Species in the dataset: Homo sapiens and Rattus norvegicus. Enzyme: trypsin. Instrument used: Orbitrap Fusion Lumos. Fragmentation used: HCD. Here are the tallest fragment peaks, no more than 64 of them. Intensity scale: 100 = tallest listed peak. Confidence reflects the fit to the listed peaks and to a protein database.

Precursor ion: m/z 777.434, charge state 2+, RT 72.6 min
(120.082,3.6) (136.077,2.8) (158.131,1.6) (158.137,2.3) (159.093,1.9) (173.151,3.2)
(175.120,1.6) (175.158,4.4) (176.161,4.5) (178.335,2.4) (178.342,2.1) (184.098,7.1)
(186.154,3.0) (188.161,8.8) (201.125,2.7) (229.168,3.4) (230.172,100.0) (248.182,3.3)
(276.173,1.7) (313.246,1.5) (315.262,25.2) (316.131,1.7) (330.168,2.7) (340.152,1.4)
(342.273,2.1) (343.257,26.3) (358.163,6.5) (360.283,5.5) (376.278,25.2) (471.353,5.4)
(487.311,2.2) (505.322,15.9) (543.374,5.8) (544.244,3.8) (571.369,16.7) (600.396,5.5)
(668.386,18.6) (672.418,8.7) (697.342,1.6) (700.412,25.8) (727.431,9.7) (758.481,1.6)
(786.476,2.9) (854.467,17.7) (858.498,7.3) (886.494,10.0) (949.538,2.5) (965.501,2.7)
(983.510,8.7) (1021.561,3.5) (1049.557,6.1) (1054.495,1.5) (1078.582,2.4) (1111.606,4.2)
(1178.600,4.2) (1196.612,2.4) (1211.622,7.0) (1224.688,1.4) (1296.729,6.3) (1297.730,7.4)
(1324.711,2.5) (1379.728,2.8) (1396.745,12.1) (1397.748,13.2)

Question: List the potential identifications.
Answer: (tmt)-IK(succ)EWYEK(tmt) (confidence 0.90)

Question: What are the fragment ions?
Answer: 376.278 y1 | 505.322 y2 | 668.386 y3 | 854.467 y4 | 983.510 y5 | 1211.622 y6 | 343.257 b1 | 571.369 b2 | 700.412 b3 | 886.494 b4 | 1049.557 b5 | 1178.600 b6 | 487.311 y2-H2O | 965.501 y5-H2O | 315.262 a1 | 543.374 a2 | 672.418 a3 | 858.498 a4 | 1021.561 a5 | 316.131 int(EW) | 330.168 int(K(succ)E-CO) | 340.152 int(K(succ)E-H2O) | 358.163 int(K(succ)E) | 544.244 int(K(succ)EW) | 136.077 imm(Y) | 159.093 imm(W) | 230.172 intact tag

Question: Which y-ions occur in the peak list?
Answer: y1, y2, y3, y4, y5 and y6.

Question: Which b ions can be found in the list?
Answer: b1, b2, b3, b4, b5 and b6.

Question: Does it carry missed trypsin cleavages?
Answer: It has none.